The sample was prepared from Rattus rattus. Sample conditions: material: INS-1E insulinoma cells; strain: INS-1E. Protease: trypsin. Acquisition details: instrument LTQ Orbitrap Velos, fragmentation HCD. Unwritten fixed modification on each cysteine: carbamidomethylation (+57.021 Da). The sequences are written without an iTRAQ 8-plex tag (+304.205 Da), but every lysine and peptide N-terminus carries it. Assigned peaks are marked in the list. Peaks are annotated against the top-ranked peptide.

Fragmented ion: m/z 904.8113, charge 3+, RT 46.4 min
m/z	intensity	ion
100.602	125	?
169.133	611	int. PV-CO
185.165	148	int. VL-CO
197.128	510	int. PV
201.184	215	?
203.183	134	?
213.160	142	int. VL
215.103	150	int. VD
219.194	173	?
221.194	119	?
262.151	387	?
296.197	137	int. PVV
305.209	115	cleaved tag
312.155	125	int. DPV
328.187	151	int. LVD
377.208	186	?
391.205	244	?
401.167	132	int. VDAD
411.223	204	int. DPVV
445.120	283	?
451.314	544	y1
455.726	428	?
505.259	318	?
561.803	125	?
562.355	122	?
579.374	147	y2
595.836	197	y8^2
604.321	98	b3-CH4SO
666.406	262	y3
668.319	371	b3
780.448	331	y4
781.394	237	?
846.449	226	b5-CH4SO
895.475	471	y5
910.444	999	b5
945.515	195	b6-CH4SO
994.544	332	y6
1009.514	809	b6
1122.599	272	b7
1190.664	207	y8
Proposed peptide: SM(+15.99)EIEVLVDADPVVDNSQK
Estimated confidence: 99%
Calculated mass: 2711.4149 Da
Share of listed intensity explained: 72%
Source protein: Cytosolic acyl coenzyme A thioester hydrolase (Acot7, Q64559)
Location: 304-322
Neutral mass: 2711.412 Da